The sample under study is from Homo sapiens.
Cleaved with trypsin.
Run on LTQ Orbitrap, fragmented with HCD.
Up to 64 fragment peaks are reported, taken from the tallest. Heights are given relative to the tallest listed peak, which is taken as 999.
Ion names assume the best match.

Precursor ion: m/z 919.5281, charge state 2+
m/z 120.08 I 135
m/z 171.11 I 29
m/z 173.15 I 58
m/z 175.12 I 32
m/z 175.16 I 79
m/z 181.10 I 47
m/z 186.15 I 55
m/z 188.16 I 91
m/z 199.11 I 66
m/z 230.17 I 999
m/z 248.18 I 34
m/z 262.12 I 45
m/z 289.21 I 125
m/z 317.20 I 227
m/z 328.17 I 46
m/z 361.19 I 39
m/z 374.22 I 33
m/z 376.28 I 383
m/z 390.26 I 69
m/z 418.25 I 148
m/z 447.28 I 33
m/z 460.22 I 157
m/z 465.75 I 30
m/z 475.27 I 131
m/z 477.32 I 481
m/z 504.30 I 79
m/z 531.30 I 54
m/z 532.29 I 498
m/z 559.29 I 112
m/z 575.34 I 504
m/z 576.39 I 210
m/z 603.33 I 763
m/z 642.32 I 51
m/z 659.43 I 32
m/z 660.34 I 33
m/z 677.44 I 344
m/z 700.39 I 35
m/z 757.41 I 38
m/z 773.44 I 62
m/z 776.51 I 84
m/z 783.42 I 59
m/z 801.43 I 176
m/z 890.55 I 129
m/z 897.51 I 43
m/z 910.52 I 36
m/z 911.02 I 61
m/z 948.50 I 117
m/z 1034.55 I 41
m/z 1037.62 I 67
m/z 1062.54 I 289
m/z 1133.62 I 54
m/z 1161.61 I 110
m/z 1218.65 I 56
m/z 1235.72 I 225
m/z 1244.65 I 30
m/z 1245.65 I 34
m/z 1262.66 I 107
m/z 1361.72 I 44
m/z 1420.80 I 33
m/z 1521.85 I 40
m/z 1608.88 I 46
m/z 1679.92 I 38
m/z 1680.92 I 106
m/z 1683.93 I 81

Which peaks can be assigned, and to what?
376.28 -> y1 | 477.32 -> y2 | 576.39 -> y3 | 677.44 -> y4 | 776.51 -> y5 | 890.55 -> y6 | 1037.62 -> y7 | 1235.72 -> y9 | 1420.80 -> y12 | 1521.85 -> y13 | 317.20 -> b1 | 418.25 -> b2 | 475.27 -> b3 | 532.29 -> b4 | 603.33 -> b5 | 700.39 -> b6 | 801.43 -> b7 | 948.50 -> b8 | 1062.54 -> b9 | 1161.61 -> b10 | 1262.66 -> b11 | 1361.72 -> b12 | 659.43 -> y4-H2O | 783.42 -> b7-H2O | 1244.65 -> b11-H2O | 289.21 -> a1 | 390.26 -> a2 | 447.28 -> a3 | 504.30 -> a4 | 575.34 -> a5 | 773.44 -> a7 | 1034.55 -> a9 | 1133.62 -> a10 | 910.52 -> precursor-H2O²⁺ | 911.02 -> precursor-NH3²⁺ | 171.11 -> internal PT-CO | 181.10 -> internal PT-H2O | 199.11 -> internal PT | 262.12 -> internal FN | 361.19 -> internal FNV | 460.22 -> internal PTFN | 559.29 -> internal PTFNV | 660.34 -> internal PTFNVT | 120.08 -> imm F | 230.17 -> cleaved tag | 1245.65 -> b11-H2O iso1

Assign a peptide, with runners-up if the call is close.
[+229.1629]-STGGAPTFNVTVTK[+229.1629]
Estimated confidence: very high
Other candidates: none close